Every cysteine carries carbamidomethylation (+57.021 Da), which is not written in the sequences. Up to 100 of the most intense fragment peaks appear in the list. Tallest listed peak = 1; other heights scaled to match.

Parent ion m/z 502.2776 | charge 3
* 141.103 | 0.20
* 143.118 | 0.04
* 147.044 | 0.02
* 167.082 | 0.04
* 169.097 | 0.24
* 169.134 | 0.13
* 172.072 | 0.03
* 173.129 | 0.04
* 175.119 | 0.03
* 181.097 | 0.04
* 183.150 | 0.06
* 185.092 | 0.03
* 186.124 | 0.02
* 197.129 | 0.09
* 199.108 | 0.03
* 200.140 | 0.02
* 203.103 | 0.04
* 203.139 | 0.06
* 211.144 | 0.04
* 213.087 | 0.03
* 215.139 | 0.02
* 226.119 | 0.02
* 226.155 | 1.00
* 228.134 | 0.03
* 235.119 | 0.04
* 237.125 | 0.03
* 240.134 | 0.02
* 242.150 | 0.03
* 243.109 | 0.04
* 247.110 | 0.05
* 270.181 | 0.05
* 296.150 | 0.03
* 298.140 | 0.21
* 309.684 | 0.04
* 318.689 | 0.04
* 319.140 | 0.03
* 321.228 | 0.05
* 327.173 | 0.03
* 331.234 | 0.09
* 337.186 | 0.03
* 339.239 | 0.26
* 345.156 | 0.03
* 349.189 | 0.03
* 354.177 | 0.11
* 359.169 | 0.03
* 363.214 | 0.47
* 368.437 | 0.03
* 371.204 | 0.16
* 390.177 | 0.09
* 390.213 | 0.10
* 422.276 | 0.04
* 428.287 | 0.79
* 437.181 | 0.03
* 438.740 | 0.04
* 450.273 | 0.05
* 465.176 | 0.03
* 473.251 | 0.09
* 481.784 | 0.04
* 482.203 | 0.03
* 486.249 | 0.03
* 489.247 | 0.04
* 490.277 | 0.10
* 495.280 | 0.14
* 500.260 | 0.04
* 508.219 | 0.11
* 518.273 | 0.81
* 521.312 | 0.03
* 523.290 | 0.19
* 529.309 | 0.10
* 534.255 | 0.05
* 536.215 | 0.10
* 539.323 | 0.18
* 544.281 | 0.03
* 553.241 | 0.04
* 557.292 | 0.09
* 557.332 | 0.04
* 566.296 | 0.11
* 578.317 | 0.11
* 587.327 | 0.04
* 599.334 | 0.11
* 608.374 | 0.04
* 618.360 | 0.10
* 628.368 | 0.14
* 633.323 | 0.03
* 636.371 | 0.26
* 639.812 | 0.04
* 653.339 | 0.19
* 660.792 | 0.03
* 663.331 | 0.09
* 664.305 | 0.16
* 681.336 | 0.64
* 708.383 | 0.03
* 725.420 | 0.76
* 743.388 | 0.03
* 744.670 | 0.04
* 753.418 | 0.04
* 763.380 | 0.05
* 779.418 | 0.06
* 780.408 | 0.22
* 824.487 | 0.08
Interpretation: KAGNFYVPAEPKLA - confident, 99%
Modified residues: none | Monoisotopic mass: 1503.8086 Da | Mass error: +1.6 ppm | Cleavages seen: 11 of 13 | Protein match: Large ribosomal subunit protein uL30 (Rpl7, P14148) | Position in protein: 99-112 | Taxon: Mus musculus | Residues the ladder does not order: K1-A2, G3-N4
Explained peaks: {"203.139": "y2", "331.234": "y3", "428.287": "y4", "557.332": "y5", "628.368": "y6", "725.420": "y7", "363.214": "y7++", "824.487": "y8", "200.140": "b2", "371.204": "b4", "518.273": "b5", "681.336": "b6", "780.408": "b7", "708.383": "b13++", "539.323": "y5-H2O", "240.134": "b3-NH3", "354.177": "b4-NH3", "500.260": "b5-H2O", "663.331": "b6-H2O", "664.305": "b6-NH3", "763.380": "b7-NH3", "490.277": "a5", "653.339": "a6", "141.103": "internal PA-CO", "169.097": "internal PA", "169.134": "internal VP-CO", "172.072": "internal GN", "197.129": "internal VP", "226.155": "internal PK", "243.109": "internal AGN", "298.140": "internal PAE", "319.140": "internal GNF", "339.239": "internal PKL", "390.177": "internal AGNF", "482.203": "internal GNFY", "523.290": "internal PAEPK", "636.371": "internal PAEPKL"}

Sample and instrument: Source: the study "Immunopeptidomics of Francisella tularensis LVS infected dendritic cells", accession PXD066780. MHC-II (I-Ab) complexes were immunoprecipitated with Y-3P antibody, acid-eluted and cleaned by SCX and C18 solid-phase extraction. Bacterial pellets were lysed in SDC and digested with Lys-C/trypsin. Nano-LC C18 reversed phase with positive-mode HCD DDA on a Q Exactive. No digest: the peptides were measured without adding a protease. Measured on Q Exactive.